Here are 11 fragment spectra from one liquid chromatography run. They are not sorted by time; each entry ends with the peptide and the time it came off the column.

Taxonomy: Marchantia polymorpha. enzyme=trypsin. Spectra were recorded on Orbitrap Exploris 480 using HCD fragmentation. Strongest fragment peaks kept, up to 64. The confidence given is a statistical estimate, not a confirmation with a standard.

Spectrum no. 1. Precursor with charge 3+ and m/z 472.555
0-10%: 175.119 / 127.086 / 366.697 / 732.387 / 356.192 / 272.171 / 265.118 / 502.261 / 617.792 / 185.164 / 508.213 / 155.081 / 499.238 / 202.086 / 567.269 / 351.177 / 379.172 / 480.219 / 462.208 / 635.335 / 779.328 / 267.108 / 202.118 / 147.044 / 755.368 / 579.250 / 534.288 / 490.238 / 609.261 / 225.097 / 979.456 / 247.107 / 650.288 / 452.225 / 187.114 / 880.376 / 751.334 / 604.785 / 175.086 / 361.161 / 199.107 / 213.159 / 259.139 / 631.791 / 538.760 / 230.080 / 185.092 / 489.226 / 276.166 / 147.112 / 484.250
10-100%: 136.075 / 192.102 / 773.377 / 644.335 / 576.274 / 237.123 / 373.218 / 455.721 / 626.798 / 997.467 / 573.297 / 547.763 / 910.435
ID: YTGPSHEAAEPTR (confidence 99%)
Matched peaks: 127.086 is int GP-CO; 136.075 is imm. Y; 155.081 is int GP; 175.119 is y_1; 185.092 is int PS; 187.114 is y_3^2+; 199.107 is int PT; 225.097 is int SH; 237.123 is a_2; 247.107 is b_2-H2O; 259.139 is y_2-NH3; 265.118 is b_2; 267.108 is int HE; 276.166 is y_2; 356.192 is y_3-NH3; 373.218 is y_3; 379.172 is int GPSH; 455.721 is y_8^2+; 484.250 is y_4-H2O; 499.238 is y_9^2+; 502.261 is y_4; 538.760 is y_10-H2O^2+; 547.763 is y_10^2+; 567.269 is y_11-H2O^2+; 573.297 is y_5; 576.274 is y_11^2+; 617.792 is y_12-H2O^2+; 626.798 is y_12^2+; 644.335 is y_6; 755.368 is y_7-H2O; 773.377 is y_7; 910.435 is y_8; 979.456 is y_9-H2O; 997.467 is y_9
RT (min): 25.0

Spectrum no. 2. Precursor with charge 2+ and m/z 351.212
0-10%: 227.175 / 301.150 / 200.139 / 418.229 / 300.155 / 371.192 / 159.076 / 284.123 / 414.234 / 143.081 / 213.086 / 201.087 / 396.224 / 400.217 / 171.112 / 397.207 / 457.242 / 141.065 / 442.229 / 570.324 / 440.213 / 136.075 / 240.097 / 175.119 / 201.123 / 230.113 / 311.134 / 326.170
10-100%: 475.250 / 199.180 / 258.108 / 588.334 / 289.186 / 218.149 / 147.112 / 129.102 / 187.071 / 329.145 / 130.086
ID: LIGEAAK (confidence 99%)
Matched peaks: 129.102 is y_1-H2O; 130.086 is y_1-NH3; 143.081 is int AA; 147.112 is y_1; 159.076 is int GE-CO; 171.112 is int IG; 187.071 is int GE; 199.180 is a_2; 200.139 is y_2-H2O; 201.087 is int EA; 201.123 is y_2-NH3; 218.149 is y_2; 227.175 is b_2; 240.097 is int GEA-H2O; 258.108 is int GEA; 289.186 is y_3; 300.155 is int IGE; 329.145 is int GEAA; 371.192 is int IGEA; 400.217 is y_4-H2O; 418.229 is y_4; 457.242 is y_5-H2O; 475.250 is y_5; 570.324 is y_6-H2O; 588.334 is y_6
RT (min): 24.8

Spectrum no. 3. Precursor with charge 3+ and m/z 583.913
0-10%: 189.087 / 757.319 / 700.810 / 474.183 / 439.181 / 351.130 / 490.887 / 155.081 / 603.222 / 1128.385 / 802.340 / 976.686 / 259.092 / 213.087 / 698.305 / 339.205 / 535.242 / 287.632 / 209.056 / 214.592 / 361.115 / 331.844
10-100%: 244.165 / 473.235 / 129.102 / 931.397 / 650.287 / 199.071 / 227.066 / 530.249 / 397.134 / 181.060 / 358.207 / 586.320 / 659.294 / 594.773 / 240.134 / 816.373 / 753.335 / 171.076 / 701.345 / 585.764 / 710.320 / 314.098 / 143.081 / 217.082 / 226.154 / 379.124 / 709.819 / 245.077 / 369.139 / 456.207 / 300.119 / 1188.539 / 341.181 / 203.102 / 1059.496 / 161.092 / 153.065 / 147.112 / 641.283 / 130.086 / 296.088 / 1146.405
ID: EDSTEEKDDDIDNPK (confidence 99%)
Matched peaks: 129.102 is y_1-H2O; 130.086 is y_1-NH3; 147.112 is y_1; 161.092 is int ST-CO; 171.076 is int ST-H2O; 189.087 is int ST; 217.082 is a_2; 226.154 is y_2-H2O; 227.066 is b_2-H2O; 244.165 is y_2; 245.077 is b_2; 259.092 is int EE; 314.098 is b_3-H2O; 341.181 is y_3-NH3; 358.207 is y_3; 456.207 is y_4-NH3; 473.235 is y_4; 474.183 is int KDDD; 530.249 is y_9^2+; 585.764 is y_10-H2O^2+; 586.320 is y_5; 594.773 is y_10^2+; 650.287 is y_11-H2O^2+; 659.294 is y_11^2+; 700.810 is y_12-H2O^2+; 701.345 is y_6; 709.819 is y_12^2+; 710.320 is y_12^2+ isotope; 753.335 is y_13^2+; 802.340 is y_14-NH3^2+; 816.373 is y_7; 931.397 is y_8; 1059.496 is y_9; 1146.405 is b_10-H2O; 1188.539 is y_10
RT (min): 26.8

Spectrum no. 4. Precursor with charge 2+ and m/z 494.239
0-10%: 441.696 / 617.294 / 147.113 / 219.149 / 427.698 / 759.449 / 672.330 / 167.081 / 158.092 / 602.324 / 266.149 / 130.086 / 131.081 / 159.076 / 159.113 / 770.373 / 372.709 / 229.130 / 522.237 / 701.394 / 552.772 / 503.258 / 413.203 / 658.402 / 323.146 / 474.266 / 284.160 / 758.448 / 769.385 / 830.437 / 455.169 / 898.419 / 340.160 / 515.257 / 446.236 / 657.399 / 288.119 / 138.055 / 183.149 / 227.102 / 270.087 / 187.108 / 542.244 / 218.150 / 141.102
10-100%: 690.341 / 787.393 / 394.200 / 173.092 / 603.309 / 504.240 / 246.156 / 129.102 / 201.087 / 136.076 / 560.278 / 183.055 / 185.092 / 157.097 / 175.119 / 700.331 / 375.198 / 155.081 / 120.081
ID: AEPSVEEAR (confidence 99%)
Matched peaks: 157.097 is int PS-CO; 158.092 is y_1-NH3; 159.113 is int SV-CO; 167.081 is int PS-H2O; 173.092 is a_2; 175.119 is y_1; 185.092 is int PS; 187.108 is int SV; 201.087 is b_2; 227.102 is int EP; 229.130 is y_2-NH3; 246.156 is y_2; 266.149 is int PSV-H2O; 284.160 is int PSV; 375.198 is y_3; 394.200 is y_7^2+; 413.203 is int EPSV; 504.240 is y_4; 542.244 is int PSVEE; 603.309 is y_5; 672.330 is y_6-H2O; 690.341 is y_6; 769.385 is y_7-H2O; 770.373 is y_7-NH3; 787.393 is y_7; 898.419 is y_8-H2O
RT (min): 28.0

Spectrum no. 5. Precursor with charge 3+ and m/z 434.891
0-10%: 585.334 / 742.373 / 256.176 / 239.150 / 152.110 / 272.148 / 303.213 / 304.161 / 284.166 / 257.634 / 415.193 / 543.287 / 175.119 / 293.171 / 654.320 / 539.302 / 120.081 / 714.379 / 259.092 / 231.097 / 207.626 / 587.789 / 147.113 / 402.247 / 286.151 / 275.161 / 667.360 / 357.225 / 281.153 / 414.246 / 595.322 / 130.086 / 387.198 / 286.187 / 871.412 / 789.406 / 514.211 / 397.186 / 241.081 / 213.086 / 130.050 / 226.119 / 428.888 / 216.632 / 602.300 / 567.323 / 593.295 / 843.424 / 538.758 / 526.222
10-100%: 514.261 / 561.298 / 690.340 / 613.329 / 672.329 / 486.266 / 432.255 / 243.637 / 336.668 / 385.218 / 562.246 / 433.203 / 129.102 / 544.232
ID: VREEVEEERK (confidence 99%)
Matched peaks: 120.081 is b_2-NH3^2+; 129.102 is y_1-H2O; 130.086 is y_1-NH3; 147.113 is y_1; 152.110 is y_2^2+; 207.626 is y_3-H2O^2+; 216.632 is y_3^2+; 231.097 is int EE-CO; 239.150 is b_2-NH3; 241.081 is int EE-H2O; 256.176 is b_2; 257.634 is b_4^2+; 259.092 is int EE; 272.148 is y_4-H2O^2+; 281.153 is y_4^2+; 286.151 is int RE; 286.187 is y_2-NH3; 303.213 is y_2; 336.668 is y_5-H2O^2+; 357.225 is a_3; 385.218 is b_3; 414.246 is y_3-H2O; 415.193 is int REE; 428.888 is p-H2O^3+; 432.255 is y_3; 486.266 is a_4; 514.261 is b_4; 543.287 is y_4-H2O; 544.232 is int EEER; 561.298 is y_4; 585.334 is a_5; 593.295 is y_9-H2O^2+; 595.322 is b_5-H2O; 602.300 is y_9^2+; 613.329 is b_5; 672.329 is y_5-H2O; 690.340 is y_5; 714.379 is a_6; 742.373 is b_6; 789.406 is y_6; 843.424 is a_7; 871.412 is b_7
RT (min): 13.9

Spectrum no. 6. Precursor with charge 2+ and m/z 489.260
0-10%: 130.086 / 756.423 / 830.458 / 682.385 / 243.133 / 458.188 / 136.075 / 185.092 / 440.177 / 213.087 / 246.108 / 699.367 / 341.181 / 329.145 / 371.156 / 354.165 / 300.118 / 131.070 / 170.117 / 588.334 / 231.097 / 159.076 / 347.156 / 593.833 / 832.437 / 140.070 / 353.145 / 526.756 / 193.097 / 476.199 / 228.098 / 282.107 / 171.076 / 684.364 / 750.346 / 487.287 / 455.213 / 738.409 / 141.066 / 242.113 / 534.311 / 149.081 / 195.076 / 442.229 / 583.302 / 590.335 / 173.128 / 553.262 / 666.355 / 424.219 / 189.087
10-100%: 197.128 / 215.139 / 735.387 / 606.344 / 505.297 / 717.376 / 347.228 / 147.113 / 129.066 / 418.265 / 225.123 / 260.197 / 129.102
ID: EIETSASLK (confidence 99%)
Matched peaks: 129.102 is y_1-H2O; 130.086 is y_1-NH3; 141.066 is int SA-H2O; 147.113 is y_1; 159.076 is int SA; 171.076 is int TS-H2O; 189.087 is int TS; 213.087 is int ET-H2O; 215.139 is a_2; 225.123 is b_2-H2O; 228.098 is int SAS-H2O; 231.097 is int ET; 243.133 is b_2; 246.108 is int SAS; 260.197 is y_2; 347.156 is int TSAS; 347.228 is y_3; 354.165 is b_3-H2O; 418.265 is y_4; 455.213 is b_4-H2O; 487.287 is y_5-H2O; 505.297 is y_5; 588.334 is y_6-H2O; 606.344 is y_6; 717.376 is y_7-H2O; 735.387 is y_7; 830.458 is y_8-H2O
RT (min): 36.4

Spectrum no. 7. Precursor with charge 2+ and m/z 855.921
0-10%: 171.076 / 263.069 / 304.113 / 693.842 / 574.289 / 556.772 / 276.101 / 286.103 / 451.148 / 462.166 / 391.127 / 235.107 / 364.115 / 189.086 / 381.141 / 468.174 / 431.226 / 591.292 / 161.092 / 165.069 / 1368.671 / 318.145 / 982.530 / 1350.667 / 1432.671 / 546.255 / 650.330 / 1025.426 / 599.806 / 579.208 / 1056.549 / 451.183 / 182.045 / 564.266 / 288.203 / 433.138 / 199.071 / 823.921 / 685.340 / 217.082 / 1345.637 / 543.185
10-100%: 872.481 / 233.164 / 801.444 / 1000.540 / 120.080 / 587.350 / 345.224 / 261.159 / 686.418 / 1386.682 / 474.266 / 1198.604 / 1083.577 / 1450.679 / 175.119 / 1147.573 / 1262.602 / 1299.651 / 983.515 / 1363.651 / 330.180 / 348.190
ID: LFSTDM[Oxidation]QADVIEGLR (confidence 99%)
Matched peaks: 120.080 is imm. F; 161.092 is int ST-CO; 171.076 is int ST-H2O; 175.119 is y_1; 189.086 is int ST; 199.071 is int TD-H2O; 217.082 is int TD; 233.164 is a_2; 235.107 is int FS; 261.159 is b_2; 263.069 is int DM[Oxidation]; 276.101 is int M[Oxidation]Q; 286.103 is int STD-H2O; 288.203 is y_2; 304.113 is int STD; 330.180 is b_3-H2O; 345.224 is y_3; 348.190 is b_3; 364.115 is int TDM[Oxidation]; 391.127 is int DM[Oxidation]Q; 431.226 is b_4-H2O; 451.148 is int STDM[Oxidation]; 451.183 is int FSTD; 462.166 is int DM[Oxidation]QA; 474.266 is y_4; 546.255 is b_5-H2O; 564.266 is b_5; 574.289 is y_10^2+; 587.350 is y_5; 686.418 is y_6; 801.444 is y_7; 823.921 is p-CH4SO^2+; 872.481 is y_8; 982.530 is y_9-H2O; 983.515 is y_9-NH3; 1000.540 is y_9; 1025.426 is b_9; 1083.577 is y_10-CH4SO; 1147.573 is y_10; 1198.604 is y_11-CH4SO; 1262.602 is y_11; 1299.651 is y_12-CH4SO; 1345.637 is y_12-H2O; 1363.651 is y_12; 1386.682 is y_13-CH4SO; 1432.671 is y_13-H2O; 1450.679 is y_13
RT (min): 92.0

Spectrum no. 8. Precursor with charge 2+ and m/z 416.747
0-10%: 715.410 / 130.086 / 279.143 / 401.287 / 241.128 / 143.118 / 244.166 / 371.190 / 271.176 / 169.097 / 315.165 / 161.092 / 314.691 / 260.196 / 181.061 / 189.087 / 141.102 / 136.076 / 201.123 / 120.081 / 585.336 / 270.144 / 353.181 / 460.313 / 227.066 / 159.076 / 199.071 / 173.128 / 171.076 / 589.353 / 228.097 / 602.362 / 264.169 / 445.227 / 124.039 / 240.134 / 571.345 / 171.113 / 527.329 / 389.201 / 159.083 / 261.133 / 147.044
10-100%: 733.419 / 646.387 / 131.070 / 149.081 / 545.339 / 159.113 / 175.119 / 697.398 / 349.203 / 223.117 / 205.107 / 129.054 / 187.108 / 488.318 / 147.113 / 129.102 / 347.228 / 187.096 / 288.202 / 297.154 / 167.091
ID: VSTGSLLR (confidence 99%)
Matched peaks: 159.076 is int TG; 159.113 is a_2; 161.092 is int ST-CO; 169.097 is b_2-H2O; 171.076 is int ST-H2O; 173.128 is int SL-CO; 175.119 is y_1; 187.108 is b_2; 189.087 is int ST; 201.123 is int SL; 264.169 is y_5-H2O^2+; 270.144 is b_3-H2O; 271.176 is y_2-NH3; 288.202 is y_2; 314.691 is y_6-H2O^2+; 401.287 is y_3; 488.318 is y_4; 527.329 is y_5-H2O; 545.339 is y_5; 646.387 is y_6; 715.410 is y_7-H2O; 733.419 is y_7
RT (min): 46.2

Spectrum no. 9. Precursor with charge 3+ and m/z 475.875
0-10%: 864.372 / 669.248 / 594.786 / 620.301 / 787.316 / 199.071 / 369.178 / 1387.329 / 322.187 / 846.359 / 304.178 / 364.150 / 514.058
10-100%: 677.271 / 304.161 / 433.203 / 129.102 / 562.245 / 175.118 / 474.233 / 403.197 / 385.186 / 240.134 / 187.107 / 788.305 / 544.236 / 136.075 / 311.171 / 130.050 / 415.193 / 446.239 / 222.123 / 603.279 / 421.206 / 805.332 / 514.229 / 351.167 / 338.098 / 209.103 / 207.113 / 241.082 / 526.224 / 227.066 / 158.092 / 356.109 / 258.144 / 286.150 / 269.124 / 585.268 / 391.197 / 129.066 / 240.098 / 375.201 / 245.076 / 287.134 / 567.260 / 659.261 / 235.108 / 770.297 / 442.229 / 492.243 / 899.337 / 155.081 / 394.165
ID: EKYAEQDEEER (confidence 99%)
Matched peaks: 136.075 is imm. Y; 158.092 is y_1-NH3; 175.118 is y_1; 207.113 is int YA-CO; 227.066 is int DE-H2O; 235.108 is int YA; 240.134 is b_2-H2O; 245.076 is int DE; 258.144 is b_2; 286.150 is y_2-H2O; 287.134 is y_2-NH3; 304.161 is y_2; 364.150 is int YAE; 394.165 is y_6-H2O^2+; 403.197 is b_3-H2O; 415.193 is y_3-H2O; 421.206 is b_3; 433.203 is y_3; 474.233 is b_4-H2O; 492.243 is b_4; 544.236 is y_4-H2O; 562.245 is y_4; 603.279 is b_5-H2O; 659.261 is y_5-H2O; 677.271 is y_5; 787.316 is y_6-H2O; 788.305 is y_6-NH3; 805.332 is y_6; 846.359 is b_7-H2O; 864.372 is b_7
RT (min): 20.9

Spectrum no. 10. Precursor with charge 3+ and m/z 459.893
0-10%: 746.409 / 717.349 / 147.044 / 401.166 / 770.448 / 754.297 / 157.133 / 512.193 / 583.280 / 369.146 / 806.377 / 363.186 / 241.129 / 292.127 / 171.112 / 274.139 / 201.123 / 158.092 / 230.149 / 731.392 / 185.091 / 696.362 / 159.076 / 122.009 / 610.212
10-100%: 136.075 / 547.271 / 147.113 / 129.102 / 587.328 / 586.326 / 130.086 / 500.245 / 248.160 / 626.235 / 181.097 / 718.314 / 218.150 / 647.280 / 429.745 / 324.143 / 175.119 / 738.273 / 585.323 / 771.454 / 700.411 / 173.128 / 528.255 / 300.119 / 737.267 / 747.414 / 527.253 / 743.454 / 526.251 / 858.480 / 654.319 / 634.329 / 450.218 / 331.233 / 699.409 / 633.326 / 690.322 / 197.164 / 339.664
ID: KADGAGM[Oxidation]ALPSDTK (confidence 99%)
Matched peaks: 129.102 is y_1-H2O; 130.086 is y_1-NH3; 147.113 is y_1; 230.149 is y_2-H2O; 248.160 is y_2; 274.139 is y_5^2+; 300.119 is int PSD; 324.143 is b_7^2+; 363.186 is y_3; 401.166 is int PSDT; 450.218 is y_4; 500.245 is b_6; 547.271 is y_5; 583.280 is b_7-CH4SO; 647.280 is b_7; 654.319 is b_8-CH4SO; 690.322 is a_8; 718.314 is b_8; 731.392 is y_7
RT (min): 24.2

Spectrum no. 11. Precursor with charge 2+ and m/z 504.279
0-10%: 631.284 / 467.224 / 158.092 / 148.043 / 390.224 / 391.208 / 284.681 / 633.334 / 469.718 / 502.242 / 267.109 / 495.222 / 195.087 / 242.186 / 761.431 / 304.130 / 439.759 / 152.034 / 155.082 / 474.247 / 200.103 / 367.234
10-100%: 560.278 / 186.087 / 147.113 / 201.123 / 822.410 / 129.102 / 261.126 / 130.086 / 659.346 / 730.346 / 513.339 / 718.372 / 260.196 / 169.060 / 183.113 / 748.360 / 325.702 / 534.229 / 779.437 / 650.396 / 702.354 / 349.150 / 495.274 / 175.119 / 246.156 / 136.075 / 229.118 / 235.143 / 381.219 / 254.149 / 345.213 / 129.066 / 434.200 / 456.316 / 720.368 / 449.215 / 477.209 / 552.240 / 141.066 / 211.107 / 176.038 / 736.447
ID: EVEHGPVLK (confidence 99%)
Matched peaks: 129.102 is y_1-H2O; 130.086 is y_1-NH3; 147.113 is y_1; 155.082 is int GP; 195.087 is int HG; 201.123 is a_2; 211.107 is b_2-H2O; 229.118 is b_2; 242.186 is y_2-H2O; 254.149 is int GPV; 260.196 is y_2; 267.109 is int EH; 325.702 is y_6^2+; 367.234 is int GPVL; 381.219 is y_7-H2O^2+; 390.224 is y_7^2+; 391.208 is int HGPV; 439.759 is y_8^2+; 456.316 is y_4; 467.224 is a_4; 477.209 is b_4-H2O; 495.222 is b_4; 495.274 is p-H2O^2+; 513.339 is y_5; 534.229 is b_5-H2O; 552.240 is b_5; 631.284 is b_6-H2O; 650.396 is y_6; 720.368 is a_7; 730.346 is b_7-H2O; 748.360 is b_7; 761.431 is y_7-H2O; 779.437 is y_7
RT (min): 26.7